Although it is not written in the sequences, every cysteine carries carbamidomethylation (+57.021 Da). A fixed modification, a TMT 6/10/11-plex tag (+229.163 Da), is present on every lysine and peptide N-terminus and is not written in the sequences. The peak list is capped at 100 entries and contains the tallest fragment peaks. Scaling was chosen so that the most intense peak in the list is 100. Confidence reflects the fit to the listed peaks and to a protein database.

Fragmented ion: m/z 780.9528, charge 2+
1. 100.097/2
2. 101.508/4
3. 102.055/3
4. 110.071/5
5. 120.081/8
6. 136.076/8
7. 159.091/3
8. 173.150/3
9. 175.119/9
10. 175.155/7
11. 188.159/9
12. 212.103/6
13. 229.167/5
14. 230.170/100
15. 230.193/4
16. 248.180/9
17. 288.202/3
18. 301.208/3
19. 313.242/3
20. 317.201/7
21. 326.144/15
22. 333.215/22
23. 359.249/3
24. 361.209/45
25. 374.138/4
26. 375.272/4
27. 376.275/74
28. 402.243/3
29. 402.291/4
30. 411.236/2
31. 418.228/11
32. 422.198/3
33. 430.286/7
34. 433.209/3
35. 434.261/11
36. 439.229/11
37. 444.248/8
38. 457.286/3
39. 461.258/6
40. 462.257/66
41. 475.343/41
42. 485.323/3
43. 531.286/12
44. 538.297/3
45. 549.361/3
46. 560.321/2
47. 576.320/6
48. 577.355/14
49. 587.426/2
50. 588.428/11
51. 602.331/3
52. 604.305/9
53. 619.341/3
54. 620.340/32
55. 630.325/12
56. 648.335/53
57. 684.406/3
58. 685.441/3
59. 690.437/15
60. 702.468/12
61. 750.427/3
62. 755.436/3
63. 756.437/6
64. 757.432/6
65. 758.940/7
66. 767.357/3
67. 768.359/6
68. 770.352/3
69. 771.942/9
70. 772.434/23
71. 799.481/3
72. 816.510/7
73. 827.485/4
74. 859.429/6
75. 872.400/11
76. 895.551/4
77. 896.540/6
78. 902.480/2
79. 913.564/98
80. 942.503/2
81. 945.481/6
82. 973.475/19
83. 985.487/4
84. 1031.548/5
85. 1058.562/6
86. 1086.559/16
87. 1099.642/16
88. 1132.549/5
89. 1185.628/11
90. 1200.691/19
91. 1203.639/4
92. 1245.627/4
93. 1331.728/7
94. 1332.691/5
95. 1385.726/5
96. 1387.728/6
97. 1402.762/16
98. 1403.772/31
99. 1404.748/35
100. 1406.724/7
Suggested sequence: MTWPNNIVK
ID confidence: 99%
PTMs: only the fixed ones | Mass error: +0.7 ppm | Bonds covered: 8 of 8 | Neutral mass: 1559.891 Da | Stretches of unproven order: none
Interpreted peaks: 159.091 [immonium W]; 212.103 [int. PN]; 230.170 [whole tag]; 326.144 [int. PNN]; 333.215 [a1+]; 359.249 [y1-NH3+]; 361.209 [b1+]; 376.275 [y1+]; 434.261 [a2+]; 439.229 [int. PNNI]; 444.248 [b2-H2O+]; 457.286 [y6++]; 462.257 [b2+]; 475.343 [y2+]; 538.297 [int. PNNIV]; 588.428 [y3+]; 620.340 [a3+]; 630.325 [b3-H2O+]; 648.335 [b3+]; 685.441 [y4-NH3+]; 702.468 [y4+]; 771.942 [p-H2O++]; 772.434 [p-NH3++]; 799.481 [y5-NH3+]; 816.510 [y5+]; 859.429 [b5+]; 896.540 [y6-NH3+]; 913.564 [y6+]; 945.481 [a6+]; 973.475 [b6+]; 1058.562 [a7+]; 1086.559 [b7+]; 1099.642 [y7+]; 1185.628 [b8+]; 1200.691 [y8+]
Another precursor seems to contribute: SLFLPEDENLR (2+), giving 175.119 [y1+]; 288.202 [y2+]; 402.243 [y3+]; 430.286 [b2+]; 531.286 [y4+]; 577.355 [b3+]; 690.437 [b4+]; 985.487 [y8+]; 1387.728 [b10+]

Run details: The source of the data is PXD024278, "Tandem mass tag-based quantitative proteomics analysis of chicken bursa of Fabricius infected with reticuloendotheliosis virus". The sample originates from Gallus gallus. Conditions of this sample: strain: specific-pathogen-free chicken; material: bursa of Fabricius; fraction: 5. Proteins were proteolysed with trypsin. Peptides were fragmented with HCD and the spectra were recorded on Q Exactive Plus.